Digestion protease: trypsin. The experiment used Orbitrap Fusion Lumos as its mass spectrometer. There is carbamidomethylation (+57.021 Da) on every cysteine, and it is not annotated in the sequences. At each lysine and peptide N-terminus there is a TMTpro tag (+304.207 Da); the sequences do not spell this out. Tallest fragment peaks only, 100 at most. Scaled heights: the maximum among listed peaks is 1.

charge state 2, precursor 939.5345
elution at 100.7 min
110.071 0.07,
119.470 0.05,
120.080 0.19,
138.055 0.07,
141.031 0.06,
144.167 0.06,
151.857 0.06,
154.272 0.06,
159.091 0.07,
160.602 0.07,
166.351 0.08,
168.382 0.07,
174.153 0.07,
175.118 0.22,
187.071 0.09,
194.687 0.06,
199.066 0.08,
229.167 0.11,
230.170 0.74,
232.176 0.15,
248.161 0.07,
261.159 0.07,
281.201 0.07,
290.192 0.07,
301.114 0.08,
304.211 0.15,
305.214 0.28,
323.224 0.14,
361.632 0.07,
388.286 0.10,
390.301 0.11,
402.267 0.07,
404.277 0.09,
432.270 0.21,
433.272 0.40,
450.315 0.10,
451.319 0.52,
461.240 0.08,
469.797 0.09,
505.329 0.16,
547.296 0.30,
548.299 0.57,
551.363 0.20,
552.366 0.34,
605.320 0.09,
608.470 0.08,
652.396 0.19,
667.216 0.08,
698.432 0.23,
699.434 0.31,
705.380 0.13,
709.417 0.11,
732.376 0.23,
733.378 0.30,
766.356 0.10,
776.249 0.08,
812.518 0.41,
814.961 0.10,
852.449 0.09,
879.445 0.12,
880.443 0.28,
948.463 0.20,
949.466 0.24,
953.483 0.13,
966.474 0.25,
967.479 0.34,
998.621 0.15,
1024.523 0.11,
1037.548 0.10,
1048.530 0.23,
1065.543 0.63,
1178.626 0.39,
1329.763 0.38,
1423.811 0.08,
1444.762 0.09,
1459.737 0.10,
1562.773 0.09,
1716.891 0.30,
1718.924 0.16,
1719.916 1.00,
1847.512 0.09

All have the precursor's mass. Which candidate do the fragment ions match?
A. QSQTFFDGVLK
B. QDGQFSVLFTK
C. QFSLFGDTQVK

Result: B, QDGQFSVLFTK. In terms of matched b and y ions, the counts are 2 for A, 11 for B and 2 for C.

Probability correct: 0.99
Labelled peaks:
120.080,imm(F)
301.114,int. DGQ
305.214,tag ion
433.272,b1
451.319,y1
548.299,b2
552.366,y2
605.320,b3
699.434,y3
705.380,a4
733.378,b4
812.518,y4
852.449,a5
880.443,b5
949.466,b6-H2O
967.479,b6
998.621,y6
1048.530,b7-H2O